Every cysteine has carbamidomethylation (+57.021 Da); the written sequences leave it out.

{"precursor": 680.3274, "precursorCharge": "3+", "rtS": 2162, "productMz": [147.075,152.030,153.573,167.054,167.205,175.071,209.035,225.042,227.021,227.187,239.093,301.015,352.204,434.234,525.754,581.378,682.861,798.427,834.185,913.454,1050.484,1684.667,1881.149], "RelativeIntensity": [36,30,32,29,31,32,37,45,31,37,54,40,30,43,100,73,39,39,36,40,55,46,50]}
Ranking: {"SSGDDTLVTLHDQHVGTTR": "90%"}
Calculated mass: 2037.9716 Da
Precursor error: -5.5 ppm
Matched intensity: 29%
Cleavages seen: 5 of 18
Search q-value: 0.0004
Protein's organism: Nitrospira moscoviensis
Measured neutral mass: 2037.960 Da
Peaks accounted for:
147.075,a2
175.071,b2
434.234,y4
525.754,y9 2+
798.427,y7
913.454,y8

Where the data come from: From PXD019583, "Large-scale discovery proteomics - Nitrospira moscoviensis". Taxonomy: Nitrospira moscoviensis. Sample details: run type: fraction series; strain: M-1; genome: NZ_CP011801.1; material: cells; medium: NOB mineral salts medium with nitrite; setting: membrane bioreactor, steady state; extract: soluble protein fraction, high pH reversed-phase fractionated; fraction: high pH fraction 8. Cleavage enzyme: trypsin. Instrument for these spectra: Q Exactive.